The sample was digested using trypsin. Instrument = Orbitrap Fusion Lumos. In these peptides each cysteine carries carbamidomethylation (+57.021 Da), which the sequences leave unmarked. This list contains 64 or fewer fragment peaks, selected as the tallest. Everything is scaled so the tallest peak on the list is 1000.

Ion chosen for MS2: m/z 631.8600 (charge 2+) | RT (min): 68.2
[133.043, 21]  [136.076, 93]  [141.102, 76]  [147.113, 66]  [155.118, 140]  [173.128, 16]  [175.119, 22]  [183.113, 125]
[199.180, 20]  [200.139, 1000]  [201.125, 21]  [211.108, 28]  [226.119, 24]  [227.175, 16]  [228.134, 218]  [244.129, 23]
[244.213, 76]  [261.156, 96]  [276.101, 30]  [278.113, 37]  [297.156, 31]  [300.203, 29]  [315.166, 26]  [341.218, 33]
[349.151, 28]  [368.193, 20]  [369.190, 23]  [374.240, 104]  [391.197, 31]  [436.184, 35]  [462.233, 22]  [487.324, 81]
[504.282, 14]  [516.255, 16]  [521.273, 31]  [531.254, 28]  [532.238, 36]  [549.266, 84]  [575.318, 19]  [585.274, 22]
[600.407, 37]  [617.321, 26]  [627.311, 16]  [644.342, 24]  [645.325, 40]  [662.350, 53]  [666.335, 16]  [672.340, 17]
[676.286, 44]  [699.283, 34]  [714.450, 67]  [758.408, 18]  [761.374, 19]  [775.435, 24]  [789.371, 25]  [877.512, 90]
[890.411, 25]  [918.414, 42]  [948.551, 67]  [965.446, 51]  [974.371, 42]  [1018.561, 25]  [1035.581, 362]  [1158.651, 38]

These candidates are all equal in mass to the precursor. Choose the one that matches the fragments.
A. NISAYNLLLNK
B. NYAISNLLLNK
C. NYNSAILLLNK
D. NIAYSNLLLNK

NISAYNLLLNK, listed as A. Count the b and y ions that match: 12 for A, 10 for B, 6 for C and 10 for D.

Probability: 99%
Peak identities:
| m/z | ion |
|---|---|
| 147.11 | y(1) |
| 261.16 | y(2) |
| 374.24 | y(3) |
| 487.32 | y(4) |
| 600.41 | y(5) |
| 714.45 | y(6) |
| 877.51 | y(7) |
| 948.55 | y(8) |
| 1035.58 | y(9) |
| 228.13 | b(2) |
| 315.17 | b(3) |
| 549.27 | b(5) |
| 244.13 | y(2)-NH3 |
| 1018.56 | y(9)-NH3 |
| 211.11 | b(2)-NH3 |
| 297.16 | b(3)-H2O |
| 368.19 | b(4)-H2O |
| 531.25 | b(5)-H2O |
| 532.24 | b(5)-NH3 |
| 200.14 | a(2) |
| 521.27 | a(5) |
| 173.13 | IS-CO internal |
| 183.11 | IS-H2O internal |
| 199.18 | LL-CO internal |
| 201.13 | IS internal |
| 227.18 | LL internal |
| 278.11 | YN internal |
| 341.22 | NLL internal |
| 349.15 | AYN internal |
| 391.20 | YNL internal |
| 436.18 | SAYN internal |
| 462.23 | AYNL internal |
| 504.28 | YNLL internal |
| 136.08 | imm. Y |